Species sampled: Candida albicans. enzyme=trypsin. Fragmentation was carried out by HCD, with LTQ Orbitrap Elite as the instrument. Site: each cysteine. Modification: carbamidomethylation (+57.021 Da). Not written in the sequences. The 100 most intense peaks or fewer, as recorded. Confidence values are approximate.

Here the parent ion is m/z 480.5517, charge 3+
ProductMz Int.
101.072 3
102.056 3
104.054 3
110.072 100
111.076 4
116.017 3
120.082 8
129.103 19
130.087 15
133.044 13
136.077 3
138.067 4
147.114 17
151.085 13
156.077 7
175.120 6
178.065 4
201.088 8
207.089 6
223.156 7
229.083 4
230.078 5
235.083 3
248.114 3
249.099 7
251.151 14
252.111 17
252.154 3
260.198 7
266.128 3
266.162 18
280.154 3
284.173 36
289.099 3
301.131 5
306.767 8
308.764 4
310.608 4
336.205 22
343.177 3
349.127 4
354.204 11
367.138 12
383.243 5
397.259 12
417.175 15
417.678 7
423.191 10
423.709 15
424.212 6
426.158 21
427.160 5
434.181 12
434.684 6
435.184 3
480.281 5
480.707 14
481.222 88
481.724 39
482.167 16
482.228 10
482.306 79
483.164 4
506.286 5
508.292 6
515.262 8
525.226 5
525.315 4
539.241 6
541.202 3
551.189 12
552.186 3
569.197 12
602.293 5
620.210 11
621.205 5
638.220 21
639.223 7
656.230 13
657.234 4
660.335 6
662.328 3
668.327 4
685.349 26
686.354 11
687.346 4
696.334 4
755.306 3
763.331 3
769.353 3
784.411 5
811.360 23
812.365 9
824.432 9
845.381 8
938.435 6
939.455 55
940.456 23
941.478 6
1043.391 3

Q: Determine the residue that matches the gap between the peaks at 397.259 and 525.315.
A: Between the peaks lies a gap of 128.056, matching glutamine (Q), for which the residue mass is 128.059.

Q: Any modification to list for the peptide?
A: No reportable modification.

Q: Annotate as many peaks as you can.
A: y1 +K 147.114; y2 +L 260.198; y3 +H 397.259; y4 +Q 525.315; y5 +C 685.349; y5++ 343.177; y6 +V 784.411; b2 +HN 252.111; b3 +D 367.138; b4 +D 482.167; b5 +S 569.197; b6 +S 656.230; b7 +V 755.306; b9 +CQ 1043.391; y1-H2O 129.103; y1-NH3 130.087; y4-NH3 508.292; y5-NH3 668.327; b2-NH3 235.083; b3-H2O 349.127; b5-H2O 551.189; b6-H2O 638.220; a5 541.202; internal CQH 426.158; internal VCQH 525.226; internal CQHL 539.241; immonium Q 101.072; immonium H 110.072; immonium C(cam) 133.044; immonium H M+1 111.076; internal CQH M+1 427.160; b6-H2O M+1 639.223; b6 M+1 657.234; y5 M+1 686.354

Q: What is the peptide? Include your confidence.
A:
  HNDDSSVCQHLK [99%]

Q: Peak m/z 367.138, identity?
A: That's b3 at m/z 367.138, in other words the first 3 residues (HND), charge 1+.

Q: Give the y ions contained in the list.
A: y1, y2, y3, y4, y5 and y6.